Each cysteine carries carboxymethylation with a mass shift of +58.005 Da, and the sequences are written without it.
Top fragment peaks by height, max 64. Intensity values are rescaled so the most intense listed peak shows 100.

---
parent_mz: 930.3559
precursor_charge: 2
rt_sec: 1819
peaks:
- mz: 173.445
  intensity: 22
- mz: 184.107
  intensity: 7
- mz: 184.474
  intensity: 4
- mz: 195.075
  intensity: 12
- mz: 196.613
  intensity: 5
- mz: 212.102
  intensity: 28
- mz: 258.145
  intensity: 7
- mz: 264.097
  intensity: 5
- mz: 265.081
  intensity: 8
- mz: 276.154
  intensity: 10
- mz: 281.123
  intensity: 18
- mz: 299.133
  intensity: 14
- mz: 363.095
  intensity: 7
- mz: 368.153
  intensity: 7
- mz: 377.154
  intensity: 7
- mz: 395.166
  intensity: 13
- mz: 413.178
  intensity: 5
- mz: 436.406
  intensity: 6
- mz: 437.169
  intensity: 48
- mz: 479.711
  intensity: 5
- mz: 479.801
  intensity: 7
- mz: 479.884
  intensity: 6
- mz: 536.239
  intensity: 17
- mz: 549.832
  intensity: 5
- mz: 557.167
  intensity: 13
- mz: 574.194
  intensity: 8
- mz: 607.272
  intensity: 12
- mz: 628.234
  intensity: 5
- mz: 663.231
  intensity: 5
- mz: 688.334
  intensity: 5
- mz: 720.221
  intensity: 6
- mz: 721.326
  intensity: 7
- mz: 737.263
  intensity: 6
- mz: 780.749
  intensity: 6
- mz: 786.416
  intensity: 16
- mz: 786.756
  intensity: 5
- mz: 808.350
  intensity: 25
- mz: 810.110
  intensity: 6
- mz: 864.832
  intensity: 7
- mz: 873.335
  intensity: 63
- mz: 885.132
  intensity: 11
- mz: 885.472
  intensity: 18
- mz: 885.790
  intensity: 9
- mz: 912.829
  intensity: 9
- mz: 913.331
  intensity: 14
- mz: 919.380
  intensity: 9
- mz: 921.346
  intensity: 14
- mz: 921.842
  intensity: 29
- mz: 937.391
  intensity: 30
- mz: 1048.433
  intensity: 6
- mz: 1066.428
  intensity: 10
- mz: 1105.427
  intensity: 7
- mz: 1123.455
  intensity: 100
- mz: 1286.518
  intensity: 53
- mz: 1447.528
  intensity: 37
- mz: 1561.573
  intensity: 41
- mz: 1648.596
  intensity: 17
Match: NPSNCYGEESNAVCEK
Confidence in the match: near certain, 99%
Modified residues: only the fixed ones
Elemental formula: C73H110N20O33S2
Calculated monoisotopic mass: 1858.6986 Da
Matched intensity: 78%
Protein: Alpha-2-macroglobulin (A2M, Q7SIH1)
Organism: Bos taurus
Neutral mass: 1858.697 Da
What each peak is: 276.154 = y2 | 437.169 = y3 | 536.239 = y4 | 607.272 = y5 | 721.326 = y6 | 808.350 = y7 | 937.391 = y8 | 1066.428 = y9 | 1123.455 = y10 | 1286.518 = y11 | 1447.528 = y12 | 1561.573 = y13 | 1648.596 = y14 | 873.335 = y15²⁺ | 212.102 = b2 | 299.133 = b3 | 413.178 = b4 | 574.194 = b5 | 737.263 = b6 | 258.145 = y2-H2O | 919.380 = y8-H2O | 1048.433 = y9-H2O | 1105.427 = y10-H2O | 864.832 = y15-NH3²⁺ | 195.075 = b2-NH3 | 281.123 = b3-H2O | 395.166 = b4-H2O | 557.167 = b5-NH3 | 720.221 = b6-NH3 | 184.107 = a2 | 921.346 = prec-H2O²⁺ | 921.842 = prec-NH3²⁺ | 363.095 = int SNC

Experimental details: Taxonomy: Homo sapiens. Recorded for this sample: strain: adipose-derived mesenchymal stromal cells; material: conditioned medium; treatment: none (resting); extract: proteins retained on 3 kDa filter. Enzyme: trypsin. Instrument: Orbitrap Fusion.